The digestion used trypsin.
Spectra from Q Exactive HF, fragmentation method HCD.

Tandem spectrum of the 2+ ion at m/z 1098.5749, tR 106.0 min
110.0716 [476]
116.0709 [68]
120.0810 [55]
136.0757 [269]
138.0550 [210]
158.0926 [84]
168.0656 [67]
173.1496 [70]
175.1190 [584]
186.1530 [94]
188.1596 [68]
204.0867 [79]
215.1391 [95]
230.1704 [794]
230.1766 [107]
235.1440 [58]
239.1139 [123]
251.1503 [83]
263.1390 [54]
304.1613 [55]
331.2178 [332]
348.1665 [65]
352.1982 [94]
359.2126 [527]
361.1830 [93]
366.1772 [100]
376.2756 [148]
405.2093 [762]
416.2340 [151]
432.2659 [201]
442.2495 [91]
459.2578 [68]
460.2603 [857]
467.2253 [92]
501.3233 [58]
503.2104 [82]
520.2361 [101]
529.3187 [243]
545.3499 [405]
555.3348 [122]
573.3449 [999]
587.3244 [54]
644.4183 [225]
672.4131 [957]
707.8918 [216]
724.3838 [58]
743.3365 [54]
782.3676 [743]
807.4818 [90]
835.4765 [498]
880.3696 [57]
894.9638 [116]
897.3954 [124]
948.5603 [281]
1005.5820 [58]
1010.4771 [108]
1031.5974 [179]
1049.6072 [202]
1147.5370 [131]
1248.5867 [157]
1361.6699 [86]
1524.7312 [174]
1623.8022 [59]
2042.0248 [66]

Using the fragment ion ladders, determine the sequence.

Converting the precursor at m/z 1098.5749 (2+) to neutral mass gives 2195.135 Da.

y series, read from the C-terminus, beginning at water plus a proton (19.018):
y1 175.1190: +156.1012 = R
y2 304.1613: +129.0423 = E
y3 405.2093: +101.0480 = T
y4 520.2361: +115.0268 = D
y6 782.3676: +262.1315 = a gap that fits V + Y (order open)
y7 897.3954: +115.0278 = D
y8 1010.4771: +113.0817 = L/I
y9 1147.5370: +137.0599 = H
y10 1248.5867: +101.0497 = T
y11 1361.6699: +113.0832 = L/I
y12 1524.7312: +163.0613 = Y
y13 1623.8022: +99.0710 = V
The last y ion falls 572.34 short of MH+, which corresponds to unidentified residues

The b series is read from the N-terminus and starts from a proton (1.007):
b1 359.2126: +358.2053 = E with the terminal +229.16
b2 460.2603: +101.0477 = T
b3 573.3449: +113.0846 = L/I
b4 672.4131: +99.0682 = V
b5 835.4765: +163.0634 = Y
b6 948.5603: +113.0838 = L/I
b7 1049.6072: +101.0469 = T

Result: (+229.16)-ETLVYLTHLD[262.1315 Da]DTER, incomplete where a mass is shown. L stands for leucine or isoleucine, which have the same mass.

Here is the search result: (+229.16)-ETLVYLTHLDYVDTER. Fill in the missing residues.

The gap of 262.1315 is YV, calculated 262.132.
Total: 2195.131 Da calculated, 2195.135 Da from the precursor.

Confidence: 99%
Matched peaks: {"175.12": "y1", "304.16": "y2", "405.21": "y3", "520.24": "y4", "782.37": "y6", "897.40": "y7", "1010.48": "y8", "1147.54": "y9", "1248.59": "y10", "1361.67": "y11", "1524.73": "y12", "1623.80": "y13", "359.21": "b1", "460.26": "b2", "573.34": "b3", "672.41": "b4", "835.48": "b5", "948.56": "b6", "1049.61": "b7", "707.89": "b10++", "158.09": "y1-NH3", "503.21": "y4-NH3", "880.37": "y7-NH3", "442.25": "b2-H2O", "555.33": "b3-H2O", "1031.60": "b7-H2O", "331.22": "a1", "432.27": "a2", "545.35": "a3", "644.42": "a4", "807.48": "a5", "215.14": "internal TL", "235.14": "internal VY-CO", "239.11": "internal TH", "251.15": "internal HL", "263.14": "internal VY", "352.20": "internal LTH", "366.18": "internal HLD", "467.23": "internal THLD", "110.07": "imm. H", "136.08": "imm. Y", "230.17": "tag ion"}